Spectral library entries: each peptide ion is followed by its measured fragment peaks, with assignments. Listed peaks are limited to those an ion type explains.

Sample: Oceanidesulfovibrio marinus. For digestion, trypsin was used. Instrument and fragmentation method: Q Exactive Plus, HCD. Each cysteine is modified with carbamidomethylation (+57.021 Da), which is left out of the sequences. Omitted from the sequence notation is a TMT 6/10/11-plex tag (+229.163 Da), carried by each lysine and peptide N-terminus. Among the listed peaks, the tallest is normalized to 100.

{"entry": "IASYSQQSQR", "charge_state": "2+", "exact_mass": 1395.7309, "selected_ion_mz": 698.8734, "peaks": {"101.0713": [6, "imm. Q"],"112.0872": [5, "imm. R-NH3"],"158.0924": [9, "y1-NH3"],"175.1189": [59, "y1"],"216.0977": [11, "SQ internal"],"230.1701": [100, "whole tag"],"286.1507": [8, "y2-NH3"],"303.1773": [6, "y2"],"315.2589": [40, "a1"],"343.2538": [58, "b1"],"373.1822": [9, "y3-NH3"],"386.2965": [4, "a2"],"390.2081": [5, "y3"],"414.2912": [28, "b2"],"501.3222": [17, "b3"],"636.3911": [4, "a4"],"646.3763": [4, "b4-H2O"],"664.3887": [13, "b4"],"689.8690": [25, "p-H2O++"],"690.3649": [27, "p-NH3++"],"733.3518": [8, "y6"],"751.4193": [14, "b5"],"879.4749": [11, "b6"],"896.4230": [8, "y7"],"983.4543": [23, "y8"],"1007.5394": [14, "b7"],"1054.4910": [61, "y9"],"1094.5747": [6, "b8"]}}
How sure: 99%

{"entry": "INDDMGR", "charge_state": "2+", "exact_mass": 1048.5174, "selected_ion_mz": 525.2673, "peaks": {"104.0533": [9, "imm. M"],"112.0873": [14, "imm. R-NH3"],"158.0923": [21, "y1-NH3"],"175.1190": [61, "y1"],"215.1138": [13, "y2-NH3"],"230.1701": [33, "whole tag"],"315.2591": [7, "a1"],"343.2536": [11, "b1"],"346.1542": [5, "y3-NH3"],"363.1805": [100, "y3"],"457.2975": [6, "b2"],"478.2076": [28, "y4"],"572.3238": [27, "b3"],"687.3517": [77, "b4"],"707.2814": [10, "y6"],"818.3944": [9, "b5"],"875.4067": [8, "b6"]}}
How sure: 99%

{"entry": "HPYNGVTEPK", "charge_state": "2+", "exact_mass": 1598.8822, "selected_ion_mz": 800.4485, "peaks": {"230.1700": [48, "whole tag"],"339.2336": [23, "a1"],"367.2285": [100, "b1"],"375.1657": [2, "PYN internal"],"376.2755": [4, "y1"],"432.1865": [2, "PYNG internal"],"473.3279": [58, "y2"],"531.2557": [2, "PYNGV internal"],"584.3605": [2, "y3-H2O"],"599.3479": [1, "a3"],"602.3701": [4, "y3"],"617.3361": [4, "y9++"],"627.3459": [2, "b3"],"703.4182": [10, "y4"],"741.3877": [4, "b4"],"791.4435": [5, "p-H2O++"],"791.9390": [9, "p-NH3++"],"798.4089": [2, "b5"],"802.4871": [2, "y5"],"859.5081": [5, "y6"],"897.4803": [4, "b6"],"973.5517": [4, "y7"],"998.5244": [1, "b7"],"1109.5565": [1, "b8-H2O"],"1127.5687": [8, "b8"],"1136.6116": [2, "y8"],"1215.6532": [2, "y9-H2O"],"1233.6666": [39, "y9"]}}
How sure: 99%